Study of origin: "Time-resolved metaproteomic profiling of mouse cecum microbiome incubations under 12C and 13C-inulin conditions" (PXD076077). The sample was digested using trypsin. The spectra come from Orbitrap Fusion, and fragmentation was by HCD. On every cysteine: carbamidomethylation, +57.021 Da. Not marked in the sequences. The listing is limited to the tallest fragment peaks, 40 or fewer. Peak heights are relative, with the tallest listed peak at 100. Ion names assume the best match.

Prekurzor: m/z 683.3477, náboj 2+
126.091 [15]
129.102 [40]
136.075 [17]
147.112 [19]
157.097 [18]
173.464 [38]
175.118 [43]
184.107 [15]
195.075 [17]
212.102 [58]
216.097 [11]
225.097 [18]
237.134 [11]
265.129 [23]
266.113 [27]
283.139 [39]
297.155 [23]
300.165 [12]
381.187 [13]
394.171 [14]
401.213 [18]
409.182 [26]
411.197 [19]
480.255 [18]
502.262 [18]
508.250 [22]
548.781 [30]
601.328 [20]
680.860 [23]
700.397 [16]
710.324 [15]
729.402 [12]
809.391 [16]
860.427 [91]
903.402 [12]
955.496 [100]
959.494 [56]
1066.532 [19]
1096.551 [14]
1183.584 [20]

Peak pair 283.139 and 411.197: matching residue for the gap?
A gap of 128.058 fits glutamine (Q), residue mass 128.059.

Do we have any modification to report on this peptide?
No, nothing to report.

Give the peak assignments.
147.112  y1 +K
729.402  y6
955.496  y8 +PE
212.102  b2 +NP
283.139  b3 +A
411.197  b4 +Q
508.250  b5 +P
129.102  y1-H2O
1066.532  y9-NH3
195.075  b2-NH3
265.129  b3-H2O
266.113  b3-NH3
394.171  b4-NH3
903.402  b8-H2O
184.107  a2
480.255  a5
297.155  internal PAQ
710.324  internal PEFHQA

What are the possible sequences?
- NPAQPEFHQAVK - 0.99

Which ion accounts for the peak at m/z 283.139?
m/z 283.139 is identified as b3, representing the first 3 residues (NPA), charge 1+.

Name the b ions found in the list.
b2, b3, b4 and b5.